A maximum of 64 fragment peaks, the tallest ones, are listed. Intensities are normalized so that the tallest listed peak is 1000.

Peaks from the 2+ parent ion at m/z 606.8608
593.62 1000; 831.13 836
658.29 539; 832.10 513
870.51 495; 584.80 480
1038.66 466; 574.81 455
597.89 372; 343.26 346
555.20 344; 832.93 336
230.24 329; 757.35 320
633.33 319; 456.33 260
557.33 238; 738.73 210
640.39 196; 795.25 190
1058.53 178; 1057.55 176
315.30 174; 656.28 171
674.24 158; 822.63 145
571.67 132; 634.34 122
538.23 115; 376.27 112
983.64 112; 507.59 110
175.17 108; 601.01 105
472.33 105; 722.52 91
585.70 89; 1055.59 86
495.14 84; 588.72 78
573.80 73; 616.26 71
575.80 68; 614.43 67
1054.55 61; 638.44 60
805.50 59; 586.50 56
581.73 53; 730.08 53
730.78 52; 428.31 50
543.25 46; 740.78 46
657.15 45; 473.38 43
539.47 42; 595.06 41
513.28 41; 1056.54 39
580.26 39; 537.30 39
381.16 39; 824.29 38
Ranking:
1. (tmt)-LLTTPPADR, 99%
Modified residues: a TMT 6/10/11-plex tag on the N-terminus | Formula: C51[13C]4H94N13[15N]O16 | Mass error: -0.5 ppm | Backbone bonds with an ion: 5 of 8 | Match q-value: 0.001 | Protein match: Uncharacterized protein (PAPYR_9435, A0ABQ8UAZ2) | Residues: 50-58 | Precursor neutral mass: 1211.707 Da | Residues the ladder does not order: P5-D8
Fragment annotation: 175.17 [y1], 555.20 [y5], 656.28 [y6], 757.35 [y7], 870.51 [y8], 343.26 [b1], 456.33 [b2], 557.33 [b3], 658.29 [b4], 1038.66 [b8], 537.30 [y5-H2O], 538.23 [y5-NH3], 638.44 [y6-H2O], 640.39 [b4-H2O], 315.30 [a1], 428.31 [a2], 597.89 [prec-H2O++], 657.15 [y6 isotope]

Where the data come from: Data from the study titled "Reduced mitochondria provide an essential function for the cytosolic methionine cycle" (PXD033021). The analysed material came from Paratrimastix pyriformis. The sample: material: cells; tmt channels: differential centrifugation subcellular fractions (LOPIT). Digestion was done with trypsin. The spectra come from Orbitrap Fusion, and fragmentation was by CID. Fragments were measured at unit resolution, so match them within 0.5 m/z.